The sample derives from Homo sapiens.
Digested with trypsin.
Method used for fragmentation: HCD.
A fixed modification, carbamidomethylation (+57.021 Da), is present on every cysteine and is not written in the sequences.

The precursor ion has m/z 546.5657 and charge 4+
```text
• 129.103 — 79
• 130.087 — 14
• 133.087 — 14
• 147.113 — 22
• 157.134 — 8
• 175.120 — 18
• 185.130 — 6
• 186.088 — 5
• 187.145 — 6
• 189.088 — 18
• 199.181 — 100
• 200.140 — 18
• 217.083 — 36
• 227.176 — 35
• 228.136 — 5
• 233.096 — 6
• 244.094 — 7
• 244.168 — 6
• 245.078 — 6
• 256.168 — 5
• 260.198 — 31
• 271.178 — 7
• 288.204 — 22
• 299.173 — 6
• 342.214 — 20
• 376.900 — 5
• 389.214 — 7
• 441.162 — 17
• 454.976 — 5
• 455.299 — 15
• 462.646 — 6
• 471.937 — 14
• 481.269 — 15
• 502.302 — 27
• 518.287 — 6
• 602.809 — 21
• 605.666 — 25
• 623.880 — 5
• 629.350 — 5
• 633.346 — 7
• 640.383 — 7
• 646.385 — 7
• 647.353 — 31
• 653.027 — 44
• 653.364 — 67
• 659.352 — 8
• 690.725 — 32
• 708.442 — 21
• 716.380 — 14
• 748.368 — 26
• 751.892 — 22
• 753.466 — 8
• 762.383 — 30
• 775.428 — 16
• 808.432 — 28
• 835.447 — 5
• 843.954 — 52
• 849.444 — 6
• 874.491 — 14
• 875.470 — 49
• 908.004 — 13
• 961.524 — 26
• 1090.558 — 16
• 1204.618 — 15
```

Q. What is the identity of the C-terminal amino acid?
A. Lysine, K.

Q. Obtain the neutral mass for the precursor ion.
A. 2182.234 Da, the result of (m/z minus 1.00728) times 4.

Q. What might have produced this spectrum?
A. ILAAKALANLNESVEKEELK
Match confidence: 99%

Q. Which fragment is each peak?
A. 129.103 y1-H2O+, 130.087 y1-NH3+, 147.113 y1+, 157.134 internal LA-CO, 185.130 internal LA, 186.088 internal AN, 189.088 internal ES-CO, 199.181 a2+, 200.140 internal AK, 217.083 internal ES, 227.176 b2+, 228.136 internal NL, 244.094 internal NE, 256.168 internal LAA, 260.198 y2+, 271.178 internal AAK, 299.173 internal LAN, 342.214 internal AAKA, 481.269 y8++, 518.287 y4+, 602.809 y10++, 605.666 y16+++, 629.350 y17+++, 646.385 y5+, 653.027 y18+++, 653.364 y18+++ 13C, 659.352 y11++, 690.725 y19+++, 716.380 y12++, 751.892 y13++, 775.428 y6+, 808.432 y14++, 835.447 y15-NH3++, 843.954 y15++, 874.491 y7+, 908.004 y16++, 961.524 y8+, 1090.558 y9+, 1204.618 y10+

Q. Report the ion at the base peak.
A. That's a2+ at m/z 199.181, in other words the first 2 residues (IL), charge 1+, minus CO.

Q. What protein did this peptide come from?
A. Protein tyrosine phosphatase domain-containing protein 1 (PTPDC1, A2A3K4), residues 591 to 610.

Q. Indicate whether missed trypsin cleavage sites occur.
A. The chain stayed uncut after K5 and K16, which makes 2.